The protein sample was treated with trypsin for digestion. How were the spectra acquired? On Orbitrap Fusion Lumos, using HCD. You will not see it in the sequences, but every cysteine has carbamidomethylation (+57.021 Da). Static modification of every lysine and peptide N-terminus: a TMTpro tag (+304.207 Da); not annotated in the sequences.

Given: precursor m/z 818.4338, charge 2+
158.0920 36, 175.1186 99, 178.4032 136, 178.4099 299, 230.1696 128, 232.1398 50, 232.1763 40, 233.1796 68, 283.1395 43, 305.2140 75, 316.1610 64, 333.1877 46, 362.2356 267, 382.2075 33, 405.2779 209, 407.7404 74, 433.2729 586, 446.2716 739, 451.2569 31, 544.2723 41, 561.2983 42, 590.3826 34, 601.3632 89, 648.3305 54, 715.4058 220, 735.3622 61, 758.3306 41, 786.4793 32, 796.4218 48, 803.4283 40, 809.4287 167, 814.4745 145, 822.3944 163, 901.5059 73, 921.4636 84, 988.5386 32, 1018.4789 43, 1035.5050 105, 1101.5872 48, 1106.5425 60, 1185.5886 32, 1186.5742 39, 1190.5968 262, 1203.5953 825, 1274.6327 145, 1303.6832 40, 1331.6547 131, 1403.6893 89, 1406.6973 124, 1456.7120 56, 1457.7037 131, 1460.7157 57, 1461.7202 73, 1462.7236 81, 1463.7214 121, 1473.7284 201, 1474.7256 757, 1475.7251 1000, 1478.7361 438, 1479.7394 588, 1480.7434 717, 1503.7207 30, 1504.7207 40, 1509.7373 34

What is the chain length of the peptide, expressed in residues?
The peptide is 14 residues long.

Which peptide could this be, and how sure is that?
* GAPANVSSSDLTGR, confident

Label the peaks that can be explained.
[(175.1186, "y1"), (232.1398, "y2"), (333.1877, "y3"), (446.2716, "y4"), (561.2983, "y5"), (648.3305, "y6"), (735.3622, "y7"), (822.3944, "y8"), (921.4636, "y9"), (1035.5050, "y10"), (1106.5425, "y11"), (1203.5953, "y12"), (1274.6327, "y13"), (362.2356, "b1"), (433.2729, "b2"), (601.3632, "b4"), (715.4058, "b5"), (814.4745, "b6"), (901.5059, "b7"), (988.5386, "b8"), (1190.5968, "b10"), (1303.6832, "b11"), (158.0920, "y1-NH3"), (316.1610, "y3-NH3"), (544.2723, "y5-NH3"), (1018.4789, "y10-NH3"), (1185.5886, "y12-H2O"), (1186.5742, "y12-NH3"), (405.2779, "a2"), (786.4793, "a6"), (809.4287, "precursor-H2O^2+"), (283.1395, "internal-PAN"), (382.2075, "internal-PANV"), (305.2140, "cleaved tag")]

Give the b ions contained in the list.
b1, b2, b4, b5, b6, b7, b8, b10 and b11.

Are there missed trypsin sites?
There are none.